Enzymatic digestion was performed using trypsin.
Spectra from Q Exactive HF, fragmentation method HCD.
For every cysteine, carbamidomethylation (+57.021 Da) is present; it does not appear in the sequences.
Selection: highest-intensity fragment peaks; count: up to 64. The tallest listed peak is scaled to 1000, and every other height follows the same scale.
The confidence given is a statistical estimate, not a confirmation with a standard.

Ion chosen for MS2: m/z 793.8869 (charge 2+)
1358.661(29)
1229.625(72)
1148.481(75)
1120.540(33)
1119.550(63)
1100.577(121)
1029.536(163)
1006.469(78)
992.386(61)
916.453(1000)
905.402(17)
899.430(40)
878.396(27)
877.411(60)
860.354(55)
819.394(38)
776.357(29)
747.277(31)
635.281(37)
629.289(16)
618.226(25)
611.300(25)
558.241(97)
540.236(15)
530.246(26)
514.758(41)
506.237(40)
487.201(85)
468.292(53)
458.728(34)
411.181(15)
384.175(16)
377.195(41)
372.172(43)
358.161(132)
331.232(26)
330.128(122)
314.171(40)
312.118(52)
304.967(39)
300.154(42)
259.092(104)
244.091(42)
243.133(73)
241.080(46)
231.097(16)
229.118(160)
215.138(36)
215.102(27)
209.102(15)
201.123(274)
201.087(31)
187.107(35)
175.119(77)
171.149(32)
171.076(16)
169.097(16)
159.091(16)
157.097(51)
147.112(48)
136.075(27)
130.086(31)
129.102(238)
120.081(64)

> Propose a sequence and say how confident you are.
DLEEALPALEEAMR (confidence 99%)

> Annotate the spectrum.
175.119 (y1); 377.195 (y3); 506.237 (y4); 635.281 (y5); 819.394 (y7); 916.453 (y8); 458.728 (y8 2+); 1029.536 (y9); 1100.577 (y10); 1229.625 (y11); 1358.661 (y12); 229.118 (b2); 358.161 (b3); 487.201 (b4); 558.241 (b5); 899.430 (y8-NH3); 201.123 (a2); 530.246 (a5); 169.097 (int(PA)); 201.087 (int(EA)); 215.138 (int(LE-CO)); 231.097 (int(EE-CO)); 241.080 (int(EE-H2O)); 243.133 (int(LE)); 259.092 (int(EE)); 312.118 (int(EEA-H2O)); 314.171 (int(EAL)); 330.128 (int(EEA)); 611.300 (int(PALEEA))

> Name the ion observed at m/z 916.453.
The ion y8 gives the peak at m/z 916.453; it corresponds to the last 8 residues (PALEEAMR), charge 1+.

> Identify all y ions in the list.
y1, y3, y4, y5, y7, y8, y9, y10, y11 and y12.

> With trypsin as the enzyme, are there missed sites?
No site was missed.

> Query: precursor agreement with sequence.
Calculated m/z: 793.8902; error: -4.1 ppm.